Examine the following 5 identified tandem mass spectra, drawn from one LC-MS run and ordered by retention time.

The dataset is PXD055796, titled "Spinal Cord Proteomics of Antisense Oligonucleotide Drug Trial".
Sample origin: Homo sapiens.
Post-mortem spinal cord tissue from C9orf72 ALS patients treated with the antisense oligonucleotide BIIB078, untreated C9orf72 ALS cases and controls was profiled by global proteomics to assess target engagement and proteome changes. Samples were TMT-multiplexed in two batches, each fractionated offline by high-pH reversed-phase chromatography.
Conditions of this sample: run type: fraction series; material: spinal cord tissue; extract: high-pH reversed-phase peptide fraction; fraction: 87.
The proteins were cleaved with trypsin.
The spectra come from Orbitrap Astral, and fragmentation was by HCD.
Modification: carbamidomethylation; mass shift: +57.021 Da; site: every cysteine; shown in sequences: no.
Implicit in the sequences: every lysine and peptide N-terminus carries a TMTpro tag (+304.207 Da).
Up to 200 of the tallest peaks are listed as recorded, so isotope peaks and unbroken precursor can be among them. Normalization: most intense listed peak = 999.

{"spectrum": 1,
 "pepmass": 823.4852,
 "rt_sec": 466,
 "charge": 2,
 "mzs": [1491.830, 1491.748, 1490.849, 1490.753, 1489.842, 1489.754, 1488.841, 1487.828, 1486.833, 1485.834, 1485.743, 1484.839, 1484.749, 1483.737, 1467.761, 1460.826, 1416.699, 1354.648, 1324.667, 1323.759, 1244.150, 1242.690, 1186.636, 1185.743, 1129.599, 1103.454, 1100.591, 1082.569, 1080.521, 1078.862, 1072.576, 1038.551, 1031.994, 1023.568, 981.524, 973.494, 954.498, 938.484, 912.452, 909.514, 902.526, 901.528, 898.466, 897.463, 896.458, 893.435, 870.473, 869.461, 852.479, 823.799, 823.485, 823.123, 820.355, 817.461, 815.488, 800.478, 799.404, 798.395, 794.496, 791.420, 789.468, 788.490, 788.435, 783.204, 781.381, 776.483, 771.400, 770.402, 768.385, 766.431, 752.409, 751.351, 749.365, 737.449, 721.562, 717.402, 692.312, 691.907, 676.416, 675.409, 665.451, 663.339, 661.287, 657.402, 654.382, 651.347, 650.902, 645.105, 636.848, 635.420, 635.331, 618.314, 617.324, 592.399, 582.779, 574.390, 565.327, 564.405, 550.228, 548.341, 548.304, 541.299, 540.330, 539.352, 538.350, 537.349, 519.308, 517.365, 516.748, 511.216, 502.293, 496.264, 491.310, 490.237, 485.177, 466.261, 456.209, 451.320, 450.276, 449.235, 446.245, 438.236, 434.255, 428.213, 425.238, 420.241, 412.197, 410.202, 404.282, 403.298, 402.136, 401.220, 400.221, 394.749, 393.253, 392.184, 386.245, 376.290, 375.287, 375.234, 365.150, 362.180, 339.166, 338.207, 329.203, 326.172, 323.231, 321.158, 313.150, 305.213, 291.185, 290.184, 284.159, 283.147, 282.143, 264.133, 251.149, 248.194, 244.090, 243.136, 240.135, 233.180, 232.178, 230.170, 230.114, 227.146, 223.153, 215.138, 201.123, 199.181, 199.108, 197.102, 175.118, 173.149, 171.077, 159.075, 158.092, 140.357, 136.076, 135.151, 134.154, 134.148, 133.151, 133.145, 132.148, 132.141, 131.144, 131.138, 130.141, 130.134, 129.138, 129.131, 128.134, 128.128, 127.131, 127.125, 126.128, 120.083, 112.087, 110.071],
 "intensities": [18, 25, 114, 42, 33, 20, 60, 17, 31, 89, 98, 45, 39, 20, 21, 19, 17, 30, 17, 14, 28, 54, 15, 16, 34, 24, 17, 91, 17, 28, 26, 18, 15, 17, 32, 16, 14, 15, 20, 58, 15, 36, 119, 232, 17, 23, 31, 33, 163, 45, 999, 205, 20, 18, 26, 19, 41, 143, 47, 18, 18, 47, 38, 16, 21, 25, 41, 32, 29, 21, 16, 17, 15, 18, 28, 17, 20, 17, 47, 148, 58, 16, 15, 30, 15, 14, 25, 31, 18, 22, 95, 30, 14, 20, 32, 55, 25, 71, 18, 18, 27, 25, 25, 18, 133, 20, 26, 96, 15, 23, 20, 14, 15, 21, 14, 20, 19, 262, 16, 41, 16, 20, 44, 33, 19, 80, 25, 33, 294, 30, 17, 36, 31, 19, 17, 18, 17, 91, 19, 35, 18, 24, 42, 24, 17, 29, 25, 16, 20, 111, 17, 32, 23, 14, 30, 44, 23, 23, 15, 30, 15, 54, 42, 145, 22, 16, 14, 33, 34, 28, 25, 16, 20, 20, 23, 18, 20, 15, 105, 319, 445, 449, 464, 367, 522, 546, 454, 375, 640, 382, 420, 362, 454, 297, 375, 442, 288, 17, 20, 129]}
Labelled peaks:
ion	m/z
y1 +K	451.320
y2 +I	564.405
y3 +T	665.451
y4 +E	794.496
y5 +D	909.514
y6 +Y	1072.576
y7 +G	1129.599
y8 +L	1242.690
b1 +V	404.282
b2 +L	517.365
b3 +G	574.390
b4 +Y	737.449
b5 +D	852.479
b6 +E	981.524
b7 +T	1082.569
y4-H2O	776.483
a1	376.290
p²⁺	823.485
imm Y	136.076
whole tag	305.213
reporter ion	126.128
reporter ion	127.125
reporter ion	127.131
reporter ion	128.128
reporter ion	128.134
reporter ion	129.131
reporter ion	129.138
reporter ion	130.134
reporter ion	130.141
reporter ion	131.138
reporter ion	131.144
reporter ion	132.141
reporter ion	132.148
reporter ion	133.145
reporter ion	133.151
reporter ion	134.148
reporter ion	134.154
reporter ion	135.151
Proposed peptide: VLGYDETIK
Est. probability: 99%
Calculated monoisotopic mass: 1644.9584 Da

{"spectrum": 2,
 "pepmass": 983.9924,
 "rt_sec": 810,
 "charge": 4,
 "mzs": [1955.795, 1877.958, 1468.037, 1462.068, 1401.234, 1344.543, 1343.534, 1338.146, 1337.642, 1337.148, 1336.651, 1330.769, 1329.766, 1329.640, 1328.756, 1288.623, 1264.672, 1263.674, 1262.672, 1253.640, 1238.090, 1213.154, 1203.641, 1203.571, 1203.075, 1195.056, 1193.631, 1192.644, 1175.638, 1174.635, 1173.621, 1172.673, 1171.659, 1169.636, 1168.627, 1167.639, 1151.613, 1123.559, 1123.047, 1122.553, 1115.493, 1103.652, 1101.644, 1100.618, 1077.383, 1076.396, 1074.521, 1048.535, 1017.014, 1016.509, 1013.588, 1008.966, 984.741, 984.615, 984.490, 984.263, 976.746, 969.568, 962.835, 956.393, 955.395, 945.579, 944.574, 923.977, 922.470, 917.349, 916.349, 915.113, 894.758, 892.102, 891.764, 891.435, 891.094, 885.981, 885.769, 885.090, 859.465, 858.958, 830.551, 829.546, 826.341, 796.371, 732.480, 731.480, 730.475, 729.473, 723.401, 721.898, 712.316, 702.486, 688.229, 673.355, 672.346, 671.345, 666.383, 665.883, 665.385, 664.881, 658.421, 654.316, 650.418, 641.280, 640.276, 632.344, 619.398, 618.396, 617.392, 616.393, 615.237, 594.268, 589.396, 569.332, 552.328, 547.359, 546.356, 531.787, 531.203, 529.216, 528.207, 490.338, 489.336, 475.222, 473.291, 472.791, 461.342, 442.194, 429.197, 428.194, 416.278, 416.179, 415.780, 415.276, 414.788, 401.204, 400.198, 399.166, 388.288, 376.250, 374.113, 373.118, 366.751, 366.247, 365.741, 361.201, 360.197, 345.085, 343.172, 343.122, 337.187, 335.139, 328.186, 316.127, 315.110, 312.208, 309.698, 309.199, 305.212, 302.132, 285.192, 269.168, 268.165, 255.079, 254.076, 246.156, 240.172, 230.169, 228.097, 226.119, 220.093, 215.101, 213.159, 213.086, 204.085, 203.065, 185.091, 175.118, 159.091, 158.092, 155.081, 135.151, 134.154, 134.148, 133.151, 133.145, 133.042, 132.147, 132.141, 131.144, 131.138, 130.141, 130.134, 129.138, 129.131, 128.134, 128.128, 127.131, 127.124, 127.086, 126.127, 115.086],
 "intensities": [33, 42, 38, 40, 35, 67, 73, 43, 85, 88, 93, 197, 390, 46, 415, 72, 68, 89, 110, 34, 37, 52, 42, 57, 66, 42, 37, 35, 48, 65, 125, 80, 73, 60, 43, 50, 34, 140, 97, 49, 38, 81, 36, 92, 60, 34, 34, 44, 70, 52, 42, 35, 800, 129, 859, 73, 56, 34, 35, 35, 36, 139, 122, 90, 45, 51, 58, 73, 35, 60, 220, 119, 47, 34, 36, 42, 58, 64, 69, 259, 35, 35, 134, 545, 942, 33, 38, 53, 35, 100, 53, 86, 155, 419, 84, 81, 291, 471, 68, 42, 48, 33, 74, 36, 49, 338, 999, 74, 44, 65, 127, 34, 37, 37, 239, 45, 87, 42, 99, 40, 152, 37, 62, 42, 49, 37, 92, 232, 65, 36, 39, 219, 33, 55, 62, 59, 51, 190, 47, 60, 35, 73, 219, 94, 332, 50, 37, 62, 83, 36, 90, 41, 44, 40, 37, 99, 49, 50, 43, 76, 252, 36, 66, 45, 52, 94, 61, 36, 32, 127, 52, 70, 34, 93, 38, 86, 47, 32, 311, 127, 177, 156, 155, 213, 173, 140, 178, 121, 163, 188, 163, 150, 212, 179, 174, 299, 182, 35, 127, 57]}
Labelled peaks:
ion	m/z
y1 +R	175.118
y2 +A	246.156
y3 +N	360.197
y4 +D	475.222
y6 +PV	671.345
y7 +K	1103.652
y7²⁺	552.328
y9 +PQ	1328.756
y9²⁺	664.881
y12²⁺ +SWD	858.958
y14²⁺ +WE	1016.509
y16²⁺ +PD	1122.553
y20³⁺	891.094
b1 +A	376.250
b2 +L	489.336
b3 +G	546.356
b4 +A	617.392
b5 +L	730.475
b6 +V	829.546
b7 +D	944.574
b10 +SCA	1262.672
y1-NH3	158.092
y3-NH3	343.172
y6-NH3	654.316
b8-H2O	1013.588
b9-H2O	1173.621
a2	461.342
a4	589.396
a5	702.486
internal PG-CO	127.086
internal PG	155.081
internal PD-CO	185.091
internal DS	203.065
internal PD	213.086
internal LV	213.159
internal VD	215.101
internal PQ	226.119
internal PGL	268.165
internal VDS	302.132
internal WE	316.127
internal LVD	328.186
internal CPD	373.118
internal PDW	399.166
internal PGLC	428.194
internal PDWE	528.207
internal PDWES	615.237
internal PGLCPD	640.276
internal PQK	658.421
internal PQKPVD	969.568
imm C(cam)	133.042
imm W	159.091
whole tag	305.212
reporter ion	126.127
reporter ion	127.124
reporter ion	127.131
reporter ion	128.128
reporter ion	128.134
reporter ion	129.131
reporter ion	129.138
reporter ion	130.134
reporter ion	130.141
reporter ion	131.138
reporter ion	131.144
reporter ion	132.141
reporter ion	132.147
reporter ion	133.145
reporter ion	133.151
reporter ion	134.148
reporter ion	134.154
reporter ion	135.151
internal PGL+i	269.168
y3+i	361.201
internal PGLC+i	429.197
b2+i	490.338
b3+i	547.359
b4+i	618.396
b4+2i	619.398
internal PGLCPD+i	641.280
y9²⁺+i	665.385
y9²⁺+2i	665.883
y9²⁺+3i	666.383
y6+i	672.346
y6+2i	673.355
b5+i	731.480
b5+2i	732.480
b6+i	830.551
y12²⁺+i	859.465
y20³⁺+i	891.435
y20³⁺+2i	891.764
y20³⁺+3i	892.102
b7+i	945.579
y14²⁺+i	1017.014
y16²⁺+i	1123.047
y16²⁺+2i	1123.559
b10+i	1263.674
b10+2i	1264.672
y9+i	1329.766
y9+2i	1330.769
Proposed peptide: ALGALVDSCAPGLCPDWESWDPQKPVDNAR
Est. probability: 99%
Calculated monoisotopic mass: 3931.9482 Da

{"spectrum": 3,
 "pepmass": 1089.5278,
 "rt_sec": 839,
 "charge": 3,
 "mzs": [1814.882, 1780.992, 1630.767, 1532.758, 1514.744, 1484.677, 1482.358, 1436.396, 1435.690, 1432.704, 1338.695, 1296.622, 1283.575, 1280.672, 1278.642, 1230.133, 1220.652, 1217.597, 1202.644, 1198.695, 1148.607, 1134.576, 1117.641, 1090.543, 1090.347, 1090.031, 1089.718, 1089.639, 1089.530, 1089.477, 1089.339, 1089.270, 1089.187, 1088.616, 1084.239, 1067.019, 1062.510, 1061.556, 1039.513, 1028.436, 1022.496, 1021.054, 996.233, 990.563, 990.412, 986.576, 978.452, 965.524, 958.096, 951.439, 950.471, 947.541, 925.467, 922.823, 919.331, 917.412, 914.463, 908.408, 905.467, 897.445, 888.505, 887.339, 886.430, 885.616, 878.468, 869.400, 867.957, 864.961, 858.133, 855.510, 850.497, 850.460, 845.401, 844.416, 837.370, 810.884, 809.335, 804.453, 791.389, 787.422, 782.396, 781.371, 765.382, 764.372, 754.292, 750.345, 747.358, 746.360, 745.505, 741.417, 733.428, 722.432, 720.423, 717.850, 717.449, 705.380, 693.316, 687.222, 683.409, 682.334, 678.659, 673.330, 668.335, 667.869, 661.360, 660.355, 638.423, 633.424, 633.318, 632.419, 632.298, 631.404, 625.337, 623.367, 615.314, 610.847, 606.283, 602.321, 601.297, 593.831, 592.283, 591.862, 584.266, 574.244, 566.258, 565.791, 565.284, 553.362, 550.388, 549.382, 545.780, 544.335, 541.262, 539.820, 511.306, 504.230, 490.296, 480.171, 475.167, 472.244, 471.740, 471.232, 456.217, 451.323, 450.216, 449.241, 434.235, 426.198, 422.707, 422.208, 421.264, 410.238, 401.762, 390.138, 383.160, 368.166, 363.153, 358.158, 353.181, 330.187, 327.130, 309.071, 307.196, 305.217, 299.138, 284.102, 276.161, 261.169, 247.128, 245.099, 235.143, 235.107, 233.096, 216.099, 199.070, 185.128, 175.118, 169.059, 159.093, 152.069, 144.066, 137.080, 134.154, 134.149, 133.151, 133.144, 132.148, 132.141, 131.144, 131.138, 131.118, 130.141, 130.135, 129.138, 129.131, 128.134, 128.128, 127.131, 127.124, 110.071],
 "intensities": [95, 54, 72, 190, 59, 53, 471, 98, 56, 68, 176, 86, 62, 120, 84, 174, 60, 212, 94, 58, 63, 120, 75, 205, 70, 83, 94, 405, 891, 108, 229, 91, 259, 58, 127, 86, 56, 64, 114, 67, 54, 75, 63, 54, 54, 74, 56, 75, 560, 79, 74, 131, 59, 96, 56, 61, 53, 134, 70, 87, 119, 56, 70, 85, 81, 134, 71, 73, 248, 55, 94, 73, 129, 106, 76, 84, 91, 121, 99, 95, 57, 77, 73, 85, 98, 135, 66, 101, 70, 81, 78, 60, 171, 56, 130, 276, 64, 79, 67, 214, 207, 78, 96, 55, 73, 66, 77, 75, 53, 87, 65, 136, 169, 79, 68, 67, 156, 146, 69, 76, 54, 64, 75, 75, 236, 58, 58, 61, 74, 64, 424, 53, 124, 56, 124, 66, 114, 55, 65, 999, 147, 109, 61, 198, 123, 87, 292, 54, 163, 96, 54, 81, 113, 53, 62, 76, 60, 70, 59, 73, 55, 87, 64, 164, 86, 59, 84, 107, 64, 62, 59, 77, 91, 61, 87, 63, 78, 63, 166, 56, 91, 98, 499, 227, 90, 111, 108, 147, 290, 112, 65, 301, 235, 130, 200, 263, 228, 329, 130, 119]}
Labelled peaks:
ion	m/z
y1 +R	175.118
y4 +STA	434.235
y6 +GD	606.283
y7 +S	693.316
y8 +G	750.345
y9 +S	837.370
y10 +A	908.408
y12 +LL	1134.576
y15 +VSD	1435.690
y16 +P	1532.758
b5	844.416
b5²⁺	422.707
b6²⁺ +V	472.244
b7²⁺ +F	545.780
b8²⁺ +I	602.321
b9²⁺ +C	682.334
b10²⁺ +A	717.850
b11²⁺ +W	810.884
b16²⁺	1067.019
y16-H2O	1514.744
b6-H2O	925.467
b9-H2O²⁺	673.330
b13-NH3	1814.882
b21-H2O²⁺	1278.642
p³⁺	1089.530
internal ASG	216.099
imm H	110.071
imm W	159.093
whole tag	305.217
reporter ion	127.124
reporter ion	127.131
reporter ion	128.128
reporter ion	128.134
reporter ion	129.131
reporter ion	129.138
reporter ion	130.135
reporter ion	130.141
reporter ion	131.138
reporter ion	131.144
reporter ion	132.141
reporter ion	132.148
reporter ion	133.144
reporter ion	133.151
reporter ion	134.149
reporter ion	134.154
Proposed peptide: GHESEVFICAWNPVSDLLASGSGDSTAR
Est. probability: 99%
Calculated monoisotopic mass: 3265.5634 Da

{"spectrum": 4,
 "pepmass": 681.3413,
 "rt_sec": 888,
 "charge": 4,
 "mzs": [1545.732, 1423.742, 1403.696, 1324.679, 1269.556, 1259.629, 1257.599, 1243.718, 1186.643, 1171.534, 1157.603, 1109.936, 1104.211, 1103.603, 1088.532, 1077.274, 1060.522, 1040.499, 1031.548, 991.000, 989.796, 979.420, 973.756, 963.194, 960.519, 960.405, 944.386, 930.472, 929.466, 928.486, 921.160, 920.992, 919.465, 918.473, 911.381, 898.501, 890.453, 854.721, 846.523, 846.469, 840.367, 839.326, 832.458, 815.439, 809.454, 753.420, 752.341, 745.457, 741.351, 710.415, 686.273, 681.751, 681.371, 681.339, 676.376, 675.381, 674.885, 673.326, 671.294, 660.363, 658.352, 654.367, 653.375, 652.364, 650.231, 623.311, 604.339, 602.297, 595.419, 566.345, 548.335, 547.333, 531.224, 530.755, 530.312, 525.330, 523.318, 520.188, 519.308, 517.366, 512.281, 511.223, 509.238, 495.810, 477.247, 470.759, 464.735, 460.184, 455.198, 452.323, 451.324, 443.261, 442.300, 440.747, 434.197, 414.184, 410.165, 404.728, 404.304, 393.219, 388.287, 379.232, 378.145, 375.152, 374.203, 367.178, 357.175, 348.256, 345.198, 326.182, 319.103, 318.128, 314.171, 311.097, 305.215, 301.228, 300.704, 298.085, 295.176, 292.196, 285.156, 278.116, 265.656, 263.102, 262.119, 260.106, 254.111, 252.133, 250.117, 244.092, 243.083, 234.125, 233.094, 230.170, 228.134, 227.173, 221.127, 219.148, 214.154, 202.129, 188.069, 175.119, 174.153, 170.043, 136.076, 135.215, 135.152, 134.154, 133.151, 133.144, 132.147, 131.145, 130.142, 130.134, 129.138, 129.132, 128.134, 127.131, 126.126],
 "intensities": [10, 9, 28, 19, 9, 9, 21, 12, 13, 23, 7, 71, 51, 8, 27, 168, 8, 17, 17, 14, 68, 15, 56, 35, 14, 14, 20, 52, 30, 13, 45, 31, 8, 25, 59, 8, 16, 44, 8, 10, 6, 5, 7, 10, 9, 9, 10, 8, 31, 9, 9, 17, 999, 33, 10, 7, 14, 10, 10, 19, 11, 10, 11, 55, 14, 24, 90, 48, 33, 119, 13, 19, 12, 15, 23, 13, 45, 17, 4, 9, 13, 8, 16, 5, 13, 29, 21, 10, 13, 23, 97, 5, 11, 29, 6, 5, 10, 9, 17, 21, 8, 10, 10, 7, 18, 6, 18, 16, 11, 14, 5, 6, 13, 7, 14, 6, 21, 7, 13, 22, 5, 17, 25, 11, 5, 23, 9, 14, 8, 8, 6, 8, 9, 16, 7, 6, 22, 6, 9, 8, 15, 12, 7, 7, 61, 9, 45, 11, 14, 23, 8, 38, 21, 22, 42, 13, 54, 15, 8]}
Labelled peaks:
ion	m/z
y1 +R	175.119
y6	604.339
y9 +DQA	918.473
y10 +L	1031.548
b2 +AF	523.318
b3 +E	652.364
b5 +YN	929.466
b6 +M	1060.522
y4-NH3	443.261
y7-NH3	658.352
y8-H2O²⁺	393.219
y12-NH3	1257.599
y13-H2O	1403.696
b7-NH3	1171.534
b10-NH3	1545.732
a1	348.256
p⁴⁺	681.339
imm Y	136.076
whole tag	305.215
reporter ion	126.126
reporter ion	127.131
reporter ion	128.134
reporter ion	129.132
reporter ion	129.138
reporter ion	130.134
reporter ion	130.142
reporter ion	131.145
reporter ion	132.147
reporter ion	133.144
reporter ion	133.151
reporter ion	134.154
reporter ion	135.152
Proposed peptide: AFEYNMQIFNELDQAGSTLAR
Est. probability: 90%
Calculated monoisotopic mass: 2721.3393 Da

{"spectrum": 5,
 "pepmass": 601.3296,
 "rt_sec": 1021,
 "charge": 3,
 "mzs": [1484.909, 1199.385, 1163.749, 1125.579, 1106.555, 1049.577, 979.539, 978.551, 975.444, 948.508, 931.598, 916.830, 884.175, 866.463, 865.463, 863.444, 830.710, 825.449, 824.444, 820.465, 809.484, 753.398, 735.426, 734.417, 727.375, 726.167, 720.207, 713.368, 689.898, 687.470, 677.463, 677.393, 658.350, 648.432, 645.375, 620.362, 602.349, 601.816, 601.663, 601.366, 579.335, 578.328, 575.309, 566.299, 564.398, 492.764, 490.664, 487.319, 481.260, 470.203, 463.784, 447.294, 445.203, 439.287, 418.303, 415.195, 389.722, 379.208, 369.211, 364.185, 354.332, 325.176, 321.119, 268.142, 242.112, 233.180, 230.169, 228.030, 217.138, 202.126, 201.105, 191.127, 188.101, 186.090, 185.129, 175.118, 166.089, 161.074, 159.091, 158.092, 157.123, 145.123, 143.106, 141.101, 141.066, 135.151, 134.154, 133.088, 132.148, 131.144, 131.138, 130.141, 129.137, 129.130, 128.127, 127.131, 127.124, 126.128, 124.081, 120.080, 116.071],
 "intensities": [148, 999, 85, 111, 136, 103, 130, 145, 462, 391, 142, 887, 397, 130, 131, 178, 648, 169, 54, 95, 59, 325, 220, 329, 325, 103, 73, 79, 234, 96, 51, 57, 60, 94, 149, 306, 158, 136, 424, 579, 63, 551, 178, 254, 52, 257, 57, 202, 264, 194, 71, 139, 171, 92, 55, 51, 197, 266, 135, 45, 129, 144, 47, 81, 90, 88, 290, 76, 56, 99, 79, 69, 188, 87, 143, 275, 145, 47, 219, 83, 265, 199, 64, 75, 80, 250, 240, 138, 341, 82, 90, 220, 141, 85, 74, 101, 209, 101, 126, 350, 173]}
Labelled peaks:
ion	m/z
y1 +R	175.118
y3 +GF	379.208
y6 +NFL	753.398
y7 +A	824.444
y10 +GML	1125.579
b2 +AA	447.294
b3 +M	578.328
b4 +V	677.393
b5 +G	734.417
b6 +M	865.463
b7 +L	978.551
b8 +A	1049.577
y1-NH3	158.092
imm F	120.080
reporter ion	126.128
reporter ion	127.124
reporter ion	127.131
reporter ion	128.127
reporter ion	129.130
reporter ion	129.137
reporter ion	130.141
reporter ion	131.138
reporter ion	131.144
reporter ion	132.148
reporter ion	134.154
reporter ion	135.151
b3+i	579.335
b5+i	735.426
b6+i	866.463
Proposed peptide: AAMVGMLANFLGFR
Est. probability: 99%
Calculated monoisotopic mass: 1800.9704 Da